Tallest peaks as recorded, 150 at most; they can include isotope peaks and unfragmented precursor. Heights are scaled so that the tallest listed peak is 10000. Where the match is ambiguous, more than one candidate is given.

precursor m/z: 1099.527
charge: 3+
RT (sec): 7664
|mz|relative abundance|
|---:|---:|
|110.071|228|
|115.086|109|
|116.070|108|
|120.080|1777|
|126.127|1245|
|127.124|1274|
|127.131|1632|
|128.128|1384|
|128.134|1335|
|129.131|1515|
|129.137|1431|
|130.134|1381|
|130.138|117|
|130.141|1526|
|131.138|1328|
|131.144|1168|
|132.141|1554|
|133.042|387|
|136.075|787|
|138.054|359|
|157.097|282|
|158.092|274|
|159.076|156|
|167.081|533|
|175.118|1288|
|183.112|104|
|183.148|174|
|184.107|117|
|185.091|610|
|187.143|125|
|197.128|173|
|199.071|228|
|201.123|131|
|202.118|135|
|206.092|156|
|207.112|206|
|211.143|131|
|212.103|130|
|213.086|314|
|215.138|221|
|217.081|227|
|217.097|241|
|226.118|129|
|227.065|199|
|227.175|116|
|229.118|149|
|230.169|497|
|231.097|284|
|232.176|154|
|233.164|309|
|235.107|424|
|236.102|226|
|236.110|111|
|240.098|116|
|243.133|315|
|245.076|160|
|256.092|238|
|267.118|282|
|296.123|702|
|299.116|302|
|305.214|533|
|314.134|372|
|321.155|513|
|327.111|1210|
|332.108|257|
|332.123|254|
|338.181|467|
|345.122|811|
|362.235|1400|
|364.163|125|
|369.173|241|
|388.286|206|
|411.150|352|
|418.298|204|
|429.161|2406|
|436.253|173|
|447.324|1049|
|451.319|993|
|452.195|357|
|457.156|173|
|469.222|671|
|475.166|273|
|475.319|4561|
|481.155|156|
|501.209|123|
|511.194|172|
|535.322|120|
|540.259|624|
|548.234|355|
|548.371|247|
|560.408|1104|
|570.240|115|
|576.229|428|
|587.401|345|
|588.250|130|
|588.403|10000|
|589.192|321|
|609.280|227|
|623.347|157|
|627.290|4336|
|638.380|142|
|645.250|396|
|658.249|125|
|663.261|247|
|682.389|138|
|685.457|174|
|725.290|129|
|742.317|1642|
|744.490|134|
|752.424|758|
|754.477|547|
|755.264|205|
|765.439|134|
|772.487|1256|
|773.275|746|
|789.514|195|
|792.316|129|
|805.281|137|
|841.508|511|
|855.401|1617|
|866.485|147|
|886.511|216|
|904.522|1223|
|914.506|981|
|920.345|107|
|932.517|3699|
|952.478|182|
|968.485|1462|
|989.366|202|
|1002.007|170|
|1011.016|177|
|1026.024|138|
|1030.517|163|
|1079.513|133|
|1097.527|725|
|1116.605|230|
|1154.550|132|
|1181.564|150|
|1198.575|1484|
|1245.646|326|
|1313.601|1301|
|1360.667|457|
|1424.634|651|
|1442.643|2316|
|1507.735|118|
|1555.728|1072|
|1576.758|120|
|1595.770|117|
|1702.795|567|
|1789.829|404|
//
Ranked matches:
#1 (tmtpro)-GLLPSC(cam)PSEDFSFIEDTEILDSAMYR: 0.99
Chemical formula: C139[13C]7H223N31[15N]2O49S2 | Calculated mass: 3295.5589 Da | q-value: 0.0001 | Organism: Mus musculus
Ion assignments:
- y1, 175.118
- y2, 338.181
- y3, 469.222
- y4, 540.259
- y5, 627.290
- y6, 742.317
- y7, 855.401
- y8, 968.485
- y9, 1097.527
- y10, 1198.575
- y11, 1313.601
- y12, 1442.643
- y13, 1555.728
- y14, 1702.795
- y15, 1789.829
- b1, 362.235
- b2, 475.319
- b3, 588.403
- b4, 685.457
- b5, 772.487
- b6, 932.517
- b8, 1116.605
- b9, 1245.646
- b10, 1360.667
- b11, 1507.735
- y1-NH3, 158.092
- y2-NH3, 321.155
- y3-NH3, 452.195
- y5-H2O, 609.280
- y6-NH3, 725.290
- y9-H2O, 1079.513
- y12-H2O, 1424.634
- b5-H2O, 754.477
- b6-H2O, 914.506
- b12-H2O, 1576.758
- a2, 447.324
- a3, 560.408
- a5, 744.490
- a6, 904.522
- PS-CO internal, 157.097
- SA internal, 159.076
- PS-H2O internal, 167.081
- LP-CO internal, 183.148
- PS internal, 185.091
- SE-H2O internal, 199.071
- LD-CO internal, 201.123
- FS-CO internal, 207.112
- LP internal, 211.143
- TE-H2O internal, 213.086
- IE-CO internal, 215.138
- SE internal, 217.081
- FS-H2O internal, 217.097
- ED-H2O internal, 227.065
- LL internal, 227.175
- LD internal, 229.118
- TE internal, 231.097
- FS internal, 235.107
- IE internal, 243.133
- ED internal, 245.076
- PSE-H2O internal, 296.123
- PSE internal, 314.134
- PSC(cam)-H2O internal, 327.111
- SED internal, 332.108
- PSC(cam) internal, 345.122
- PSED internal, 429.161
- EDTE internal, 475.166
- PSEDF internal, 576.229
- PSC(cam)PSE internal, 658.249
- PSEDFS internal, 663.261
- imm. F, 120.080
- imm. C(cam), 133.042
- imm. Y, 136.075
- tag ion, 305.214
- reporter ion, 126.127
- reporter ion, 127.124
- reporter ion, 127.131
- reporter ion, 128.128
- reporter ion, 128.134
- reporter ion, 129.131
- reporter ion, 129.137
- reporter ion, 130.134
- reporter ion, 130.138
- reporter ion, 130.141
- reporter ion, 131.138
- reporter ion, 131.144
- reporter ion, 132.141
- FS internal M+1, 236.110

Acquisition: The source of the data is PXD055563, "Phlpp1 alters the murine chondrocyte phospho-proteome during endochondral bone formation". Taxon: Mus musculus. Experimental condition: material: chondrocytes; extract: total protein (unenriched); fraction: 10. The sample was digested using trypsin. Instrument for these spectra: Orbitrap Fusion Lumos.